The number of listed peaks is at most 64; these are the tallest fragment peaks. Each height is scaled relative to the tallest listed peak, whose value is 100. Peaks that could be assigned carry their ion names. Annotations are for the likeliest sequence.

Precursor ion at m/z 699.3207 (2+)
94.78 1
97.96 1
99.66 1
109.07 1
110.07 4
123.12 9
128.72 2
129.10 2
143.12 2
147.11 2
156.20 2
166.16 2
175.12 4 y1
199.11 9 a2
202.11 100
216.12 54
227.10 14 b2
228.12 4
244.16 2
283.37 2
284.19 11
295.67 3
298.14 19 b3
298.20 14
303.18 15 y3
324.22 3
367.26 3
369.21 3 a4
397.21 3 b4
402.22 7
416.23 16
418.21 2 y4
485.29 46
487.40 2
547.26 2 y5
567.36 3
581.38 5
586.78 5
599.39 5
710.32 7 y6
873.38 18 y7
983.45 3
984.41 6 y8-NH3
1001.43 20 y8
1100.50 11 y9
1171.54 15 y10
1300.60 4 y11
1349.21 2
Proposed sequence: PEAVQYYEDGAR
ID confidence: firm, 99%
Other candidates: none close
PTMs: none; Monoisotopic mass: 1396.6259 Da; Matched intensity: 32%; Bond coverage: 10 of 11; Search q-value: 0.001

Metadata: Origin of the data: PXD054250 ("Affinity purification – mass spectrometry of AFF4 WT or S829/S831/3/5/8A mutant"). The sample under study is from Homo sapiens. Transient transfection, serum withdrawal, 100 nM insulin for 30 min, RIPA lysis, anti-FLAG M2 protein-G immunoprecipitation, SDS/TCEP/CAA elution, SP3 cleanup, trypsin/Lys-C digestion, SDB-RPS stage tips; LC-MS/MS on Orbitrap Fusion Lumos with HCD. Recorded for this sample: strain: HEK293T; material: cells; treatment: insulin; dose: 100 nM; time: 30 min; extract: anti-FLAG immunoprecipitation. The digest was prepared with trypsin. Acquired on Orbitrap Fusion Lumos. Processing: isotope clusters collapsed and converted to charge 1; other peaks left as measured.